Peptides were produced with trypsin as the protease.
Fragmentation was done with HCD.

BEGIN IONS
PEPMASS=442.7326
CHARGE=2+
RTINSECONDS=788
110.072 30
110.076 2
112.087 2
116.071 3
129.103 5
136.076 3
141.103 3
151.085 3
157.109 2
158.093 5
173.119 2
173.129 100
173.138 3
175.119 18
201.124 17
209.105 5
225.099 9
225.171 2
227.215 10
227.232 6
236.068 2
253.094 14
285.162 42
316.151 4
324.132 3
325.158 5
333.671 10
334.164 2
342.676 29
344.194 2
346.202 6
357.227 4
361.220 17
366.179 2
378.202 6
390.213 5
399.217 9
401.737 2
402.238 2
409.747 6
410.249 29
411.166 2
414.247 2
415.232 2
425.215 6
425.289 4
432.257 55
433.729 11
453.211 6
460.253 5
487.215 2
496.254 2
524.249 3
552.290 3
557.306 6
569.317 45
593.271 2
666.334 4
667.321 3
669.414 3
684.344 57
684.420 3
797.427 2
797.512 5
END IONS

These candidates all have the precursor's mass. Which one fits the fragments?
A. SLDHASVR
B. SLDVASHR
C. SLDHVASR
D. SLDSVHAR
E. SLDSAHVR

Candidate A, SLDHASVR.

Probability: 0.99
Matched peaks:
- a2, 173.129
- y6, 684.344
- y4, 432.257
- y5, 569.317
- y5(2+), 285.162
- immonium H, 110.072
- y6(2+), 342.676
- y1, 175.119
- b2, 201.124
- y3, 361.220
- int DH, 253.094
- precursor-H2O(2+), 433.729
- y6-H2O(2+), 333.671
- int DH-CO, 225.099
- y7(2+), 399.217
- b4, 453.211
- a4, 425.215
- y1-NH3, 158.093
- y7-H2O(2+), 390.213
- int HA, 209.105
- y6-H2O, 666.334
- b3, 316.151
- int DHA, 324.132
- y5-NH3, 552.290
- y6-NH3, 667.321
- b5, 524.249
- b6-H2O, 593.271
- immonium R-NH3, 112.087
- int LDH, 366.179
- y6-NH3(2+), 334.164
- y1-H2O, 157.109
- y4-NH3, 415.232
- a5, 496.254
- y7, 797.427
- y4-H2O, 414.247
- y3-NH3, 344.194
- int DHAS, 411.166